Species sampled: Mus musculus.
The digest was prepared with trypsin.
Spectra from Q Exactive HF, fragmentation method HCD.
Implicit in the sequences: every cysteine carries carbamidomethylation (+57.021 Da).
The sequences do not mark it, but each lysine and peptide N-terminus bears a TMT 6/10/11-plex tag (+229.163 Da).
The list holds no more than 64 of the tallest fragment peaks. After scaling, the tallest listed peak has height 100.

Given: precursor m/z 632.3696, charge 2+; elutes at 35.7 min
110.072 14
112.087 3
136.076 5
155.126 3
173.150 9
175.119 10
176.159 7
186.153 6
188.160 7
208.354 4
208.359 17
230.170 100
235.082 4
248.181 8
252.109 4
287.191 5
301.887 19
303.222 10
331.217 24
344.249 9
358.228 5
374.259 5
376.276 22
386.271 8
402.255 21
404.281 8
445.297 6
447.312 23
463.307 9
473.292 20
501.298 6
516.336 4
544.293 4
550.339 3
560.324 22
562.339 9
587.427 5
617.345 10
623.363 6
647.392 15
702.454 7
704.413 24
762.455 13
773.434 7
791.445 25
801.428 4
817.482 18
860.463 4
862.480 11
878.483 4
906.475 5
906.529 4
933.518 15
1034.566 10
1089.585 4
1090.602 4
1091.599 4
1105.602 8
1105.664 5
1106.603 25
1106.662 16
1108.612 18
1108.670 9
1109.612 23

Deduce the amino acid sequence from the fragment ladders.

A precursor at m/z 632.3696 with charge 2+ means a neutral mass of 1262.725 Da.

y series, C-terminal end first, starting from the mass of water plus a proton (19.018):
y1 376.276: +357.258 = K(+229.16)
y2 463.307: +87.031 = S
y3 550.339: +87.032 = S
y4 647.392: +97.053 = P
y5 704.413: +57.021 = G
y6 791.445: +87.032 = S
y7 862.480: +71.035 = A
y8 933.518: +71.038 = A
From the last y ion up to MH+: 330.21 = T with the terminal +229.16

b series, read from the N-terminus, starting from a proton (1.007):
b1 331.217: +330.210 = T with the terminal +229.16
b2 402.255: +71.038 = A
b3 473.292: +71.037 = A
b4 560.324: +87.032 = S
b5 617.345: +57.021 = G
b7 801.428: +184.083 = a gap, perhaps P + S
Remainder from the last b ion to MH+ minus water: 444.29 = a gap, perhaps K(+229.16) + S

With a calculated mass of 1262.724 Da, TAASGPSSK is the matched peptide.

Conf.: confident, 99%
Fragment assignments: 230.170 = intact tag; 303.222 = a1; 331.217 = b1; 374.259 = a2; 376.276 = y1; 402.255 = b2; 445.297 = a3; 463.307 = y2; 473.292 = b3; 550.339 = y3; 560.324 = b4; 617.345 = b5; 623.363 = parent-H2O²⁺; 647.392 = y4; 704.413 = y5; 773.434 = y6-H2O; 791.445 = y6; 801.428 = b7; 862.480 = y7; 933.518 = y8